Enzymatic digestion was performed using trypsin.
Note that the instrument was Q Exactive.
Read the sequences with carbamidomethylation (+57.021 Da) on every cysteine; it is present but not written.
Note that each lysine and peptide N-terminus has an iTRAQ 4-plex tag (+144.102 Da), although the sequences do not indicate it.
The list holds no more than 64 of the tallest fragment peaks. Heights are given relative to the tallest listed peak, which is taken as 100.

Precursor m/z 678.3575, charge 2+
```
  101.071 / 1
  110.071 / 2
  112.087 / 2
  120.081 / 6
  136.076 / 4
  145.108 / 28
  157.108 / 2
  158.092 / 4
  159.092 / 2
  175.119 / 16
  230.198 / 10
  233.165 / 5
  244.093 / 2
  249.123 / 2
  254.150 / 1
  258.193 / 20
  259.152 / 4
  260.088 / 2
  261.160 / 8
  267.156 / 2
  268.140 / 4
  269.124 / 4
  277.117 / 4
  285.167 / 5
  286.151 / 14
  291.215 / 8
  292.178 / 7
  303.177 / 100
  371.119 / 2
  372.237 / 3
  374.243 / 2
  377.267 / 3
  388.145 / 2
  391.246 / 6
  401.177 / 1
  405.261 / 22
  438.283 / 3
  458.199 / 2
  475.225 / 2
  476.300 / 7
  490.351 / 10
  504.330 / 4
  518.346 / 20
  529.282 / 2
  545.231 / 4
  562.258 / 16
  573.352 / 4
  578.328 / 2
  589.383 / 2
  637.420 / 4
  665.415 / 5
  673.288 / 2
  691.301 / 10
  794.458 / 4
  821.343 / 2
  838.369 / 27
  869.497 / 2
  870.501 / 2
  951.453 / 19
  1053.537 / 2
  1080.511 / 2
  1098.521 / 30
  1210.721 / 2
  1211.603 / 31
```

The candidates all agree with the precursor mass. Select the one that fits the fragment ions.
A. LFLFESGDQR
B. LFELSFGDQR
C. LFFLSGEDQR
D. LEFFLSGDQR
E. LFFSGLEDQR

LFLFESGDQR, option A. Ion matches (b and y): 14 for A, 8 for B, 9 for C, 8 for D and 7 for E.

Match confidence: secure
What each peak is: [(175.12, "y1 +R"), (303.18, "y2 +Q"), (475.23, "y4 +GD"), (562.26, "y5 +S"), (691.30, "y6 +E"), (838.37, "y7 +F"), (951.45, "y8 +L"), (1098.52, "y9 +F"), (258.19, "b1 +L"), (405.26, "b2 +F"), (518.35, "b3 +L"), (665.42, "b4 +F"), (794.46, "b5 +E"), (1053.54, "b8 +SGD"), (157.11, "y1-H2O"), (158.09, "y1-NH3"), (285.17, "y2-H2O"), (286.15, "y2-NH3"), (401.18, "y3-NH3"), (458.20, "y4-NH3"), (545.23, "y5-NH3"), (673.29, "y6-H2O"), (821.34, "y7-NH3"), (1080.51, "y9-H2O"), (230.20, "a1"), (377.27, "a2"), (490.35, "a3"), (637.42, "a4"), (233.17, "int. FL-CO"), (244.09, "int. DQ"), (249.12, "int. FE-CO"), (260.09, "int. SGD"), (261.16, "int. FL"), (277.12, "int. FE"), (388.15, "int. SGDQ"), (101.07, "imm Q"), (112.09, "imm R-NH3"), (120.08, "imm F"), (145.11, "cleaved tag")]